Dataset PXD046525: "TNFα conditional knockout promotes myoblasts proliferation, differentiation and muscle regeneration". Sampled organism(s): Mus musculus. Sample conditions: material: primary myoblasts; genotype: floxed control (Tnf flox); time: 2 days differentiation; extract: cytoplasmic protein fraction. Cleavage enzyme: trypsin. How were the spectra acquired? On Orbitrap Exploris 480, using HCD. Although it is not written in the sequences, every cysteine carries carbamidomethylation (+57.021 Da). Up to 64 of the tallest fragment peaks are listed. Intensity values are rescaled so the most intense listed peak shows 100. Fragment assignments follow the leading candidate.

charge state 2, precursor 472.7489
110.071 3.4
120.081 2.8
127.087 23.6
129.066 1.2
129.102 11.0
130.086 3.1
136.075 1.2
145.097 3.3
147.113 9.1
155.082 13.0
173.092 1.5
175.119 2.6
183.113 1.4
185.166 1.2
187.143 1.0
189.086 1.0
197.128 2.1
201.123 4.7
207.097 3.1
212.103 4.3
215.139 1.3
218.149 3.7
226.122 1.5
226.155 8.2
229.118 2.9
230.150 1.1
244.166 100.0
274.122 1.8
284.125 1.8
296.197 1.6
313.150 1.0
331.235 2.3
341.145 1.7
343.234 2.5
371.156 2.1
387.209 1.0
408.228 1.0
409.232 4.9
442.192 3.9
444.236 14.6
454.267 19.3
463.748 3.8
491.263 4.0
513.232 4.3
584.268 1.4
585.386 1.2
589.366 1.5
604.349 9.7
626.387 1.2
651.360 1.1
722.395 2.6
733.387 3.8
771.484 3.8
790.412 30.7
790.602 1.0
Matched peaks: 127.087: a2 | 129.102: y1-H2O | 130.086: y1-NH3 | 147.113: y1 | 155.082: b2 | 201.123: y2-NH3 | 212.103: b3 | 218.149: y2 | 284.125: internal PGE | 313.150: a4 | 331.235: y3 | 341.145: b4 | 444.236: y8++ | 491.263: y4 | 604.349: y5 | 733.387: y6 | 790.412: y7
Candidates: {"GPGELCLAK": "near certain"}
PTMs: only the fixed ones; Molecular formula: C40H69N11O13S; Precursor error: +3.7 ppm; Explained intensity: 41%; Backbone bonds with an ion: 8 of 8; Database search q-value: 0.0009; Protein: Xin actin-binding repeat-containing protein 1 (Xirp1, O70373); Position in protein: 800-808; Neutral mass: 943.483 Da; Residues the ladder does not order: none